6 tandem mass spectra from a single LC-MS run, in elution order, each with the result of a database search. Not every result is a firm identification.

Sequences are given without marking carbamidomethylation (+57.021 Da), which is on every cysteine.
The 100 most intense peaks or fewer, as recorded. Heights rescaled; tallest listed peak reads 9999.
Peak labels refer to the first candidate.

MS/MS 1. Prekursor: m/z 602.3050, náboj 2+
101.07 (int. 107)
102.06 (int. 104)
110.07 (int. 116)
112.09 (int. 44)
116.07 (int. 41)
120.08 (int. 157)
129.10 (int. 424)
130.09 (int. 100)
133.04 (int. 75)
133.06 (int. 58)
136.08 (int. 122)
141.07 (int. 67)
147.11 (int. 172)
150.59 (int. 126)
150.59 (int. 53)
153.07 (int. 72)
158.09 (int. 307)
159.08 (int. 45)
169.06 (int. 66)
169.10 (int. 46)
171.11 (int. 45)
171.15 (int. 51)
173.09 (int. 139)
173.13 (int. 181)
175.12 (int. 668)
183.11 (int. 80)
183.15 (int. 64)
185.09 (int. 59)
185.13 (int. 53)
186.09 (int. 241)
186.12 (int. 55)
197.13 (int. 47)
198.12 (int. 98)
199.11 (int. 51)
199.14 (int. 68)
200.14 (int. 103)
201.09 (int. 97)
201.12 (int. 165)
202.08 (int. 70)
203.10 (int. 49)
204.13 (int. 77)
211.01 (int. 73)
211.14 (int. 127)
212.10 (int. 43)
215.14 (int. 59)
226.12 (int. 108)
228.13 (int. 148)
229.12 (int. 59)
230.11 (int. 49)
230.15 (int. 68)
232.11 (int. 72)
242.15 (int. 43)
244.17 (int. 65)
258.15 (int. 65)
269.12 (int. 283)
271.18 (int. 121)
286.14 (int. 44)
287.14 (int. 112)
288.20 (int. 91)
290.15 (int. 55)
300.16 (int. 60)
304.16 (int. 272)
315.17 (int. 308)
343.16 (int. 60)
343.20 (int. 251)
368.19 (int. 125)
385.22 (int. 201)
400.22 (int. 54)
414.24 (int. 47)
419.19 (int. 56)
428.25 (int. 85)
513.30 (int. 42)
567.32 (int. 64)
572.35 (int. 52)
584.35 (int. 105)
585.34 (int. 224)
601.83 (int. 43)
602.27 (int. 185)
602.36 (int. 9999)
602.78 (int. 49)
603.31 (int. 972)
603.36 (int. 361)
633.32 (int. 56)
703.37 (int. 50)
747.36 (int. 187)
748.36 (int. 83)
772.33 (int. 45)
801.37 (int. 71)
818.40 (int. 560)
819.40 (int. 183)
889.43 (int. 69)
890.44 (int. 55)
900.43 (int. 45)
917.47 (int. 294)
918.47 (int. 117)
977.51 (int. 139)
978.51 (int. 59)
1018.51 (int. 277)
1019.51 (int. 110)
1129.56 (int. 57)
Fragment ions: 175.12 y1+; 304.16 y2+; 419.19 y3+; 633.32 y5+; 747.36 y6+; 818.40 y7+; 917.47 y8+; 1018.51 y9+; 186.09 b2+; 287.14 b3+; 801.37 y7-NH3+; 169.06 b2-NH3+; 269.12 b3-H2O+; 368.19 b4-H2O+; 158.09 a2+; 343.20 int. ATVA; 400.22 int. ANTI; 102.06 E immonium; 112.09 R-NH3 immonium; 748.36 y6+ 13C; 819.40 y7+ 13C; 918.47 y8+ 13C; 1019.51 y9+ 13C
Peptide: NATVANTIDER 99%
Mass error: +5.2 ppm
Order taken from the database: N1-A2, T7-I8

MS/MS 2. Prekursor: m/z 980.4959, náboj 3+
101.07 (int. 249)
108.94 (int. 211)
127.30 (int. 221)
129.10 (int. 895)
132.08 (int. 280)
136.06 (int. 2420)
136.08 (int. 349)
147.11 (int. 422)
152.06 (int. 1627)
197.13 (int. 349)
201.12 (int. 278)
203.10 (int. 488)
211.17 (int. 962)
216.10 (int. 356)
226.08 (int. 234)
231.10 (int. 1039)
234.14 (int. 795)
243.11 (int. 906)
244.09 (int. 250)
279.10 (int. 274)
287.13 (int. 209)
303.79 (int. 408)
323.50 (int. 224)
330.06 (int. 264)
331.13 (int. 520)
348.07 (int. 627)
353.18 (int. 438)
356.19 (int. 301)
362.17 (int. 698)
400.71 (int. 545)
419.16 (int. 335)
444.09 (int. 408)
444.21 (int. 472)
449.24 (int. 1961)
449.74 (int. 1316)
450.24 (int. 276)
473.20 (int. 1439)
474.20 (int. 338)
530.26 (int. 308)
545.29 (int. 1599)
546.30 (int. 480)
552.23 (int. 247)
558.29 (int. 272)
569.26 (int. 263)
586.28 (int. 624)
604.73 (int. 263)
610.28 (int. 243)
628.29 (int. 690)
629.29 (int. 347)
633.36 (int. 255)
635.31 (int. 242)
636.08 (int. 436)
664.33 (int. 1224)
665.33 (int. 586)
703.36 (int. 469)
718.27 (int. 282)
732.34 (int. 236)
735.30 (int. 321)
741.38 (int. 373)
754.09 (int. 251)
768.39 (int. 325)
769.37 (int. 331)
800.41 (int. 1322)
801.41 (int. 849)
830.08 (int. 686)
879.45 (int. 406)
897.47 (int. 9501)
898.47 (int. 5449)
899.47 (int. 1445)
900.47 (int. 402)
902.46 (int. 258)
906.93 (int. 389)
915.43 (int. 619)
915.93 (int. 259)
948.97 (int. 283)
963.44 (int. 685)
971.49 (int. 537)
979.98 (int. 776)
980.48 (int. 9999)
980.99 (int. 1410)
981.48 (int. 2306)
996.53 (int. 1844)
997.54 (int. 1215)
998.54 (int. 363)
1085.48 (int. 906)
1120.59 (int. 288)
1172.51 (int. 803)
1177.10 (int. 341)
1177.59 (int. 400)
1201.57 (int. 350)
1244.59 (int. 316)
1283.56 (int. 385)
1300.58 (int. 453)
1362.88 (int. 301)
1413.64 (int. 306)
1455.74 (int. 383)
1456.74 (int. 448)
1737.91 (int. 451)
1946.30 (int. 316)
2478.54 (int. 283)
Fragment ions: 147.11 y1+; 234.14 y2+; 545.29 y5+; 703.36 y7+; 800.41 y8+; 400.71 y8++; 897.47 y9+; 449.24 y9++; 996.53 y10+; 1177.10 y23++; 231.10 b2+; 473.20 b4+; 586.28 b5+; 915.43 b17++; 129.10 y1-H2O+; 879.45 y9-H2O+; 768.39 y15-H2O++; 569.26 b5-NH3+; 203.10 a2+; 558.29 a5+; 197.13 int. VP; 201.12 int. SI; 216.10 int. NT; 226.08 int. EN-H2O; 243.11 int. NQ; 244.09 int. EN; 287.13 int. NTA; 353.18 int. PPSA; 356.19 int. NQI; 101.07 Q immonium; 449.74 y9++ 13C; 450.24 y9++ 13C2; 546.30 y5+ 13C; 801.41 y8+ 13C; 898.47 y9+ 13C; 899.47 y9+ 13C2; 900.47 y9+ 13C3; 915.93 b17++ 13C; 997.54 y10+ 13C; 998.54 y10+ 13C2; 1177.59 y23++ 13C
Peptide: TENQINSNTAKPSISN(+0.98)EIVPPSAPVDSK picked at isotope +1 80%; alternatively TENQINSN(+0.98)TAKPSISNEIVPPSAPVDSK picked at isotope +1 5%

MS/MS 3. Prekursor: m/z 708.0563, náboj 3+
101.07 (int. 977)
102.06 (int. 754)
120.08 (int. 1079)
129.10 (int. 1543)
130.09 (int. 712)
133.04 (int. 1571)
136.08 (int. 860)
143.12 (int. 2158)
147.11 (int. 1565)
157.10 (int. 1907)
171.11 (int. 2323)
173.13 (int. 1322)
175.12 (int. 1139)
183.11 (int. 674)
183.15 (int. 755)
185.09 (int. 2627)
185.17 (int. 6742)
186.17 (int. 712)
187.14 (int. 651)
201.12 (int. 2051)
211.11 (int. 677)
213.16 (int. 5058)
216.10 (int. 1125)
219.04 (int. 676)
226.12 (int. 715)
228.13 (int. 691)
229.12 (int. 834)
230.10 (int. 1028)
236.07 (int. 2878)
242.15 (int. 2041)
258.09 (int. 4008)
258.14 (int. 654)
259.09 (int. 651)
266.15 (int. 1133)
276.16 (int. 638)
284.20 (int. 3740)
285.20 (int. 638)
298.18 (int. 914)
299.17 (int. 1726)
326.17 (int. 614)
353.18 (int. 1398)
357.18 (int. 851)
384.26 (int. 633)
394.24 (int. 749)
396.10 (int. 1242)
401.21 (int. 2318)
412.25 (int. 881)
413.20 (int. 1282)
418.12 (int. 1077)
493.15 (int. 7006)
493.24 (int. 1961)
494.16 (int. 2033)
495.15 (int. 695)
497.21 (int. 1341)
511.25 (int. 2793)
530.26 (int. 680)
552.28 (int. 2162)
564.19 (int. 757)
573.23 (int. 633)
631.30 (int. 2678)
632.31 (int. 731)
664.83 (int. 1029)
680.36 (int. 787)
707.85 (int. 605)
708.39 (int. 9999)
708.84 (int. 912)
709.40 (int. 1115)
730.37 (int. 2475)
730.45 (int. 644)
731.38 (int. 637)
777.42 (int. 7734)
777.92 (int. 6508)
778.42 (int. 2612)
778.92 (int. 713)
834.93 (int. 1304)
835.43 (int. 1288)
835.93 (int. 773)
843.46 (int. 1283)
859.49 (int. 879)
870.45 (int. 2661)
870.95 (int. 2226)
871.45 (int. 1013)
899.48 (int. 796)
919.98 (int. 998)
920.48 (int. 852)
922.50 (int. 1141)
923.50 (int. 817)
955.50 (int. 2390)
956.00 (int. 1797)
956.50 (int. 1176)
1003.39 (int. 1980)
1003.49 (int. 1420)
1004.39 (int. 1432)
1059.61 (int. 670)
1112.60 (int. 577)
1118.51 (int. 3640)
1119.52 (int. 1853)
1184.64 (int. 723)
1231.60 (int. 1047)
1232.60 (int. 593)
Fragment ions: 147.11 y1+; 276.16 y2+; 899.48 y8+; 1112.60 y10+; 777.42 y15++; 834.93 y16++; 870.45 y17++; 919.98 y18++; 955.50 y19++; 213.16 b2+; 284.20 b3+; 129.10 y1-H2O+; 130.09 y1-NH3+; 258.14 y2-H2O+; 680.36 b15-H2O++; 185.17 a2+; 228.13 int. VAG; 242.15 int. AVA; 357.18 int. IDQ; 101.07 Q immonium; 102.06 E immonium; 186.17 a2+ 13C; 285.20 b3+ 13C; 777.92 y15++ 13C; 778.42 y15++ 13C2; 778.92 y15++ 13C3; 835.43 y16++ 13C; 835.93 y16++ 13C2; 870.95 y17++ 13C; 871.45 y17++ 13C2; 920.48 y18++ 13C; 956.00 y19++ 13C; 956.50 y19++ 13C2
Peptide: LVAVADPSSVAGRPGLIDQEK 99%
Mass error: +1.9 ppm
Order taken from the database: L1-V2, P7-A11, G12-R13, P14-Q19

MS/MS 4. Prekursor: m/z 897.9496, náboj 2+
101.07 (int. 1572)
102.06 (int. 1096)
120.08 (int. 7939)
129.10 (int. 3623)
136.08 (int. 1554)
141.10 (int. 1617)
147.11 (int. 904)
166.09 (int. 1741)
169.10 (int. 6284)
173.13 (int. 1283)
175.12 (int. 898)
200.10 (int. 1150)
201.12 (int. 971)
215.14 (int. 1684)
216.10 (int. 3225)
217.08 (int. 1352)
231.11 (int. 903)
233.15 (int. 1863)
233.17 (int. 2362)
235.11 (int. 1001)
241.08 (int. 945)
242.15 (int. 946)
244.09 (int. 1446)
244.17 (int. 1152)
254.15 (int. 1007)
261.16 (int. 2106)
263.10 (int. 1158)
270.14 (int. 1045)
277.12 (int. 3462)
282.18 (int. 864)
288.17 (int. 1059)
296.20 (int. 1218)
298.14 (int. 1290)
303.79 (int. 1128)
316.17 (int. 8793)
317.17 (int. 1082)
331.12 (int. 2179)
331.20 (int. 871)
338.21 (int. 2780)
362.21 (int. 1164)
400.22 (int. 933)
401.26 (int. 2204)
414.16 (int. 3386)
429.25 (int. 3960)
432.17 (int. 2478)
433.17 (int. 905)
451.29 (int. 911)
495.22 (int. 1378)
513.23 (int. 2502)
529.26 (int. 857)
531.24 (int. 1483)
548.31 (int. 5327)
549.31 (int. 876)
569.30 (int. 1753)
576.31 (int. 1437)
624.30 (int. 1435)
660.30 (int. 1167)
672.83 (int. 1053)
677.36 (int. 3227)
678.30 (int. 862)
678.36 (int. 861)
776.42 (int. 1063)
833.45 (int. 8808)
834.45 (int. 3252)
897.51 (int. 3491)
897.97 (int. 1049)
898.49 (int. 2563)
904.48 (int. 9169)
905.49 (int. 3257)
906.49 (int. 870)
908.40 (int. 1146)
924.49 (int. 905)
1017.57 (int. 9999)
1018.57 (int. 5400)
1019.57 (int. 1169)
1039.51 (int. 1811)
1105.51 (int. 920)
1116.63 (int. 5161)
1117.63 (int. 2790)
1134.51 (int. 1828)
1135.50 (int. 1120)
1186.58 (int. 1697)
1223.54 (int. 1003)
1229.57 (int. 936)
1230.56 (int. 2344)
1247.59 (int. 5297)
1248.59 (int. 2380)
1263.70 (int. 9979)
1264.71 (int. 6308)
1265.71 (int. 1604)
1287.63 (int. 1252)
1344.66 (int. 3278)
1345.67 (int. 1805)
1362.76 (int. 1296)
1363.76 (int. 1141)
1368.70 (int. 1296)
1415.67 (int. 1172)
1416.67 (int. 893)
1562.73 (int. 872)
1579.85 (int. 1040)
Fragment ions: 233.15 y2+; 548.31 y5+; 400.22 b4+; 529.26 b5+; 1134.51 b10+; 1247.59 b11+; 624.30 b11++; 1344.66 b12+; 672.83 b12++; 1415.67 b13+; 1562.73 b14+; 102.06 y1-H2O+; 215.14 y2-H2O+; 362.21 y3-H2O+; 254.15 b3-NH3+; 495.22 b9-NH3++; 1229.57 b11-H2O+; 1230.56 b11-NH3+; 282.18 int. LPA; 316.17 int. PAF; 331.12 int. DNT; 429.25 int. LPAF; 101.07 Q immonium; 120.08 F immonium; 317.17 int. PAF 13C; 549.31 y5+ 13C; 1135.50 b10+ 13C; 1248.59 b11+ 13C; 1345.67 b12+ 13C; 1416.67 b13+ 13C
Peptide: AAKEEFDNTQLPAFLT 99%
Mass error: +0.6 ppm
Order taken from the database: A1-E4, F6-Q10, L15-T16

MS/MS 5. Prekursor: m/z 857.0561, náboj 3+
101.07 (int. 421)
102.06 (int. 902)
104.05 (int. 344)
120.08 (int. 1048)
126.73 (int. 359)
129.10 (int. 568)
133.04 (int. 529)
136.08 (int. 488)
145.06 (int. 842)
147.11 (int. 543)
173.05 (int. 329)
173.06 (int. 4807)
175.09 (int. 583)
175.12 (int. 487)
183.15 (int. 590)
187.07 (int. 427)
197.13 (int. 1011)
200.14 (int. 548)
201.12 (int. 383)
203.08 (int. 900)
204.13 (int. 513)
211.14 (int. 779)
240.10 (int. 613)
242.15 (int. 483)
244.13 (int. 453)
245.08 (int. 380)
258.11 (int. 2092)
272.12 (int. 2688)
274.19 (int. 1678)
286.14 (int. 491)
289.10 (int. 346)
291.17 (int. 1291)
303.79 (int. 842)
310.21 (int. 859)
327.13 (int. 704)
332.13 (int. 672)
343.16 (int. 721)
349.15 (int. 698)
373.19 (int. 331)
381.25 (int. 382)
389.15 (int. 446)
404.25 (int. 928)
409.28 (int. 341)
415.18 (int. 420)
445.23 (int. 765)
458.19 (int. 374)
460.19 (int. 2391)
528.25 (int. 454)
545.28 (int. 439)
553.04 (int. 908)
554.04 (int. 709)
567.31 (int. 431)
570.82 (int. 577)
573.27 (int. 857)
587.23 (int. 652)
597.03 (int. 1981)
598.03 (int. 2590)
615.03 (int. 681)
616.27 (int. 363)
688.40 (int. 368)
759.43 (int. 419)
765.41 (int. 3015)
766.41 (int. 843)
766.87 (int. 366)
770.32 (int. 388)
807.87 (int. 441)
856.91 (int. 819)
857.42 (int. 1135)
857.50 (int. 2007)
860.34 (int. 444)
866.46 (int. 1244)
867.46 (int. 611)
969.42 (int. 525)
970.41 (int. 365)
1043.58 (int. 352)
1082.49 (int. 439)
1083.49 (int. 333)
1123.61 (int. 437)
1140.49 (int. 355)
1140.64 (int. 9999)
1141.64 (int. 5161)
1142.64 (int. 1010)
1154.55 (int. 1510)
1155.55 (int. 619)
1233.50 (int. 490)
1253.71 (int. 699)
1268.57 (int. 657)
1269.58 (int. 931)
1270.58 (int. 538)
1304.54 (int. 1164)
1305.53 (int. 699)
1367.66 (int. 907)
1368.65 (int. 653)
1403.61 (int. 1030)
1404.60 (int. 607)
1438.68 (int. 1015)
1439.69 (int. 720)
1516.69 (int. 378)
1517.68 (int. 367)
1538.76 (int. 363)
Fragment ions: 147.11 y1+; 204.13 y2+; 291.17 y3+; 404.25 y4+; 567.31 y5+; 765.41 y7+; 866.46 y8+; 1154.55 y10+; 1367.66 y13+; 173.06 b1+; 272.12 b2+; 343.16 b3+; 458.19 b4+; 587.23 b5+; 129.10 y1-H2O+; 145.06 a1+; 244.13 a2+; 286.14 int. VAD; 373.19 int. CLV; 389.15 int. DCL; 415.18 int. VADE; 101.07 Q immonium; 102.06 E immonium; 133.04 C(cam) immonium; 136.08 Y immonium; 766.41 y7+ 13C; 867.46 y8+ 13C; 1155.55 y10+ 13C
Peptide: (+43.01)-EVADEGDCLVAGGVCQTPTYLSGK 90%
Mass error: -0.3 ppm
Order taken from the database: G6-A11, G12-V14, C15-Q16, P18-T19

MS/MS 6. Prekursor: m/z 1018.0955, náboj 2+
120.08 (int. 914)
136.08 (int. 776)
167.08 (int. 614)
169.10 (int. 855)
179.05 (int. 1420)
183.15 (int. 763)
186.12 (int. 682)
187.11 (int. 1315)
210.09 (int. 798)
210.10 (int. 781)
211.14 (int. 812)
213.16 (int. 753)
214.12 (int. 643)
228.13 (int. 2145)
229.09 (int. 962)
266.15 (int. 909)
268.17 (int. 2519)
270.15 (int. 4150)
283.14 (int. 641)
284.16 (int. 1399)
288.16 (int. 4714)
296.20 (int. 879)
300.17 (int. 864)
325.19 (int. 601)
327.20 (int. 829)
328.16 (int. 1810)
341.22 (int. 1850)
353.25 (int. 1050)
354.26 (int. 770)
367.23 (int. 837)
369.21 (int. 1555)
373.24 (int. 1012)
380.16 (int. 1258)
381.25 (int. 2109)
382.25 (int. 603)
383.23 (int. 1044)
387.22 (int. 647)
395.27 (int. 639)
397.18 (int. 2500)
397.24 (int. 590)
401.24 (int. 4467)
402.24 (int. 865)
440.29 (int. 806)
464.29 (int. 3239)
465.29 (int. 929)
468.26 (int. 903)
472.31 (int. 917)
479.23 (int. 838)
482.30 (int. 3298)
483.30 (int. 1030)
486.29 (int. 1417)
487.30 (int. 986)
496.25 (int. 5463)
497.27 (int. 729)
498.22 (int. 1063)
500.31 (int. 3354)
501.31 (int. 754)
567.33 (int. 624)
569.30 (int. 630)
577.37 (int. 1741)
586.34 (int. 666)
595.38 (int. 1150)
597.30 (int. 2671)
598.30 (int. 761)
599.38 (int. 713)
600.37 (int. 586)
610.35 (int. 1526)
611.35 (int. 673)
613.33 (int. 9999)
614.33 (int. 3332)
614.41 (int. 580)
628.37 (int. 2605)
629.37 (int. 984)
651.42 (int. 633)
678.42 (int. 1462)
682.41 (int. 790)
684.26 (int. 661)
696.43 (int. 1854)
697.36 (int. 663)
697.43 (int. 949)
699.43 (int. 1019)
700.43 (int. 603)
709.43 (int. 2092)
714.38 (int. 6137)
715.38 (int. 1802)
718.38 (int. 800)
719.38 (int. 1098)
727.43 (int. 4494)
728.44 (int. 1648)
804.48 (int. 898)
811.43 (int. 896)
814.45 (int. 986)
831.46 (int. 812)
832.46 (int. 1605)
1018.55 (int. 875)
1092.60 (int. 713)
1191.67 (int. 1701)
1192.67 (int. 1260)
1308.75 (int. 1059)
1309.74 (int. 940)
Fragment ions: 613.33 y7+; 714.38 y8+; 1308.75 y14+; 288.16 b3+; 401.24 b4+; 500.31 b5+; 628.37 b6+; 727.43 b7+; 697.36 y8-NH3+; 270.15 b3-H2O+; 383.23 b4-H2O+; 482.30 b5-H2O+; 610.35 b6-H2O+; 709.43 b7-H2O+; 373.24 a4+; 472.31 a5+; 600.37 a6+; 229.09 int. GGN; 268.17 int. VPA; 283.14 int. PAGG; 325.19 int. QVP; 327.20 int. VQV; 328.16 int. GGNV; 341.22 int. IVQ; 367.23 int. VPAV; 381.25 int. PAVI; 397.18 int. PAGGN; 440.29 int. IVQV; 496.25 int. PAGGNV; 595.38 int. PAVITI; 382.25 int. PAVI 13C; 402.24 b4+ 13C; 483.30 b5-H2O+ 13C; 501.31 b5+ 13C; 614.33 y7+ 13C; 629.37 b6+ 13C; 715.38 y8+ 13C; 728.44 b7+ 13C; 1309.74 y14+ 13C
Peptide: SSIIVQVPAVITITPAGGNVV 90%
Mass error: +1.9 ppm
Order taken from the database: S1-I3, P8-I13, P15-V21

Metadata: Sample species: Actinia fragacea. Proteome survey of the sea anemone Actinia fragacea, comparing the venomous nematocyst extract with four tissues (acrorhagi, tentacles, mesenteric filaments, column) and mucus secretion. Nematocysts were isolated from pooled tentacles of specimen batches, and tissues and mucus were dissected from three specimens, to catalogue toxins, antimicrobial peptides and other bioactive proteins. SDT lysis with sonication (tissues homogenised), FASP with trypsin digestion, C18 desalting; nano-LC-MS/MS on PepMap C18 column, Q Exactive HF, positive mode, data-dependent top-15 acquisition. Sample conditions: extract: SDT buffer protein extract, trypsin digest. Proteins were proteolysed with trypsin. Run on Q Exactive HF, fragmented with HCD.